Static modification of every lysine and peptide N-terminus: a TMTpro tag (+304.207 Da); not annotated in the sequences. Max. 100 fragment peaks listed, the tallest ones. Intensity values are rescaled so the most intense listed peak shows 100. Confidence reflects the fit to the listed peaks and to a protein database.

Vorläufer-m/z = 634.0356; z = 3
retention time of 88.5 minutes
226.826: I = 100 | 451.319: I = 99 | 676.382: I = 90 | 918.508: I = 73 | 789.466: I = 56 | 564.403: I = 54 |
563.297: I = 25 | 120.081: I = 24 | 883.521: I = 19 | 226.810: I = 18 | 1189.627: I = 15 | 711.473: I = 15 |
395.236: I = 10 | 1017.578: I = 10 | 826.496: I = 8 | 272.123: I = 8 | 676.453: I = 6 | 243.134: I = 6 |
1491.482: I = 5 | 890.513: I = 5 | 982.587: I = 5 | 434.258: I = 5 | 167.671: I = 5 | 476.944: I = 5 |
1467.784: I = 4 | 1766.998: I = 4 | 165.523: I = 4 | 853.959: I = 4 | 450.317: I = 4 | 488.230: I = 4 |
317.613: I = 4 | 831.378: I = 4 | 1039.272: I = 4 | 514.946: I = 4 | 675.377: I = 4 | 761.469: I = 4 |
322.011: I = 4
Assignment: EQ[Deamidated]LLEVGDFLK, secure
Calculated monoisotopic mass: 1899.0850 Da
Explained intensity: 72%
Measured neutral mass: 1899.085 Da
Peak labels: [(120.08, "immonium F"), (243.13, "Q[Deamidated]L internal"), (272.12, "VGD internal"), (434.26, "b1"), (451.32, "y1"), (563.30, "b2"), (564.40, "y2"), (676.38, "b3"), (711.47, "y3"), (761.47, "a4"), (789.47, "b4"), (826.50, "y4"), (883.52, "y5"), (890.51, "a5"), (918.51, "b5"), (982.59, "y6"), (1017.58, "b6"), (1189.63, "b8")]

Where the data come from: Peptides were produced with trypsin as the protease. Instrument of acquisition: Orbitrap Fusion Lumos.